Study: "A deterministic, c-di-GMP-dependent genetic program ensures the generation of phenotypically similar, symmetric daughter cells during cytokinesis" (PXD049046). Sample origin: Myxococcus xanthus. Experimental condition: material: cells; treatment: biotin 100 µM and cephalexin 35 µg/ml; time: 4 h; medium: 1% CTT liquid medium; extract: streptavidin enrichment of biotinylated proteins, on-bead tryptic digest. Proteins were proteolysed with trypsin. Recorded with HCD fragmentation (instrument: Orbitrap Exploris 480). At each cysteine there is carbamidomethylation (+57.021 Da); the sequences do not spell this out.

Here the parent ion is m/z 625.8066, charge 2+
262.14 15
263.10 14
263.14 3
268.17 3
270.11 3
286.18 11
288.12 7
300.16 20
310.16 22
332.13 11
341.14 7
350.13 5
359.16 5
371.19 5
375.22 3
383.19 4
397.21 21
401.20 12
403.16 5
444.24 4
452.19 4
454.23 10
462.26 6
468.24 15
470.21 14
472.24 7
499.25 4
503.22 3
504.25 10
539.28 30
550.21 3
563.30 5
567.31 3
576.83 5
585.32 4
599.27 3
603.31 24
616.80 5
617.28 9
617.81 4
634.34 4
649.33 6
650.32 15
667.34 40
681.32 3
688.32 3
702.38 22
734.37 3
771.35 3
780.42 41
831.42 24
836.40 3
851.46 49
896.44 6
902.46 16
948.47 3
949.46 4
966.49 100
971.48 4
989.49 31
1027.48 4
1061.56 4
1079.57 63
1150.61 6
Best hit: K[Biotin]DFATSIDK
Probability correct: 40%
Neutral mass: 1249.599 Da
Marked peaks:
y2: 262.14
y3: 375.22
y4-18: 444.24
b2-18: 452.19
y4: 462.26
b2: 470.21
y5: 563.30
b3-18: 599.27
p-18^2: 616.80
b3: 617.28
y6: 634.34
b4: 688.32
b5-18: 771.35
y8: 896.44
b7-18: 971.48
b7: 989.49